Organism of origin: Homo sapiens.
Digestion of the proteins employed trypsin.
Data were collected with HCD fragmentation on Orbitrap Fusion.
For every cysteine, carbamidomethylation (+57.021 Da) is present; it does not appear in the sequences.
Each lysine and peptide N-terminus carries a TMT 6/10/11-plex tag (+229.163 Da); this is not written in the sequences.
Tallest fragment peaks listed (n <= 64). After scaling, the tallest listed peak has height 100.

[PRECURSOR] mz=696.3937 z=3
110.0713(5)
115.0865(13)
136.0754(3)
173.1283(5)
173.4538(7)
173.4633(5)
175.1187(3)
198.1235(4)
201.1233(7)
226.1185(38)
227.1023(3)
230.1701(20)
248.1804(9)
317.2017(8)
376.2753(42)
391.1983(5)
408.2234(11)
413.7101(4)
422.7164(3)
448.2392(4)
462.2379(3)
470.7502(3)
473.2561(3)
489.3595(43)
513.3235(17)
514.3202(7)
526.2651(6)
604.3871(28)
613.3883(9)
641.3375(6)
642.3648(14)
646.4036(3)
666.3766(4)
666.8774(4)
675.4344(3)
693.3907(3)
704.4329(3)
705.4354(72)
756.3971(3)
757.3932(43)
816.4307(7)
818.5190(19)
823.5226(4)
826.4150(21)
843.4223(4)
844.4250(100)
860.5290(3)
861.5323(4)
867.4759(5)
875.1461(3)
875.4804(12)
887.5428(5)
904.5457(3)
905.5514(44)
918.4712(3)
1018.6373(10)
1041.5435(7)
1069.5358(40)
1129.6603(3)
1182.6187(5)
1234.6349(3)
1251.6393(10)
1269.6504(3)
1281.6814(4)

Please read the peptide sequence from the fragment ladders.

The precursor, m/z 696.3937 with charge state 3+, has neutral mass 2086.159 Da.

y series, C-terminal end first, starting from the mass of water plus a proton (19.018):
y1 376.2753: +357.2575 = K(+229.16)
y2 489.3595: +113.0842 = L/I
y3 604.3871: +115.0276 = D
y4 705.4354: +101.0483 = T
y5 818.5190: +113.0836 = L/I
y6 905.5514: +87.0324 = S
y7 1018.6373: +113.0859 = L/I
Final y -> MH+: 1068.53 = an unresolved gap

The b ladder begins at 1.007 (a proton) and is read from the N-terminus:
b1 317.2017: +316.1944 = S with the terminal +229.16
b3 513.3235: +196.1218 = a gap that could be P + V
b4 642.3648: +129.0413 = E
b5 757.3932: +115.0284 = D
b6 844.4250: +87.0318 = S
b8 1069.5358: +225.1108 = a gap that could be P + Q
b9 1182.6187: +113.0829 = L/I
b10 1269.6504: +87.0317 = S

Combined: S(196.1218 Da)EDS(225.1108 Da)LSLTDLK. These steps give only the mass of each gap. L = Leu or Ile.

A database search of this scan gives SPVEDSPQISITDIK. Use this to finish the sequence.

Gap 196.1218 -> PV (196.121)
Gap 225.1108 -> PQ (225.111)
Total: 2086.156 Da calculated, 2086.159 Da from the precursor.

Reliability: 0.99
Annotated peaks: 844.4250 b6, 705.4354 y4, 905.5514 y6, 489.3595 y2, 757.3932 b5, 376.2753 y1, 1069.5358 b8, 226.1185 internal PQ, 604.3871 y3, 826.4150 b6-H2O, 230.1701 whole tag, 818.5190 y5, 513.3235 b3, 642.3648 b4, 1251.6393 b10-H2O, 1018.6373 y7, 317.2017 b1, 201.1233 internal IS, 1041.5435 a8, 816.4307 a6, 1182.6187 b9, 887.5428 y6-H2O, 173.1283 internal IS-CO, 198.1235 internal PQ-CO, 1269.6504 b10, 1129.6603 y8-NH3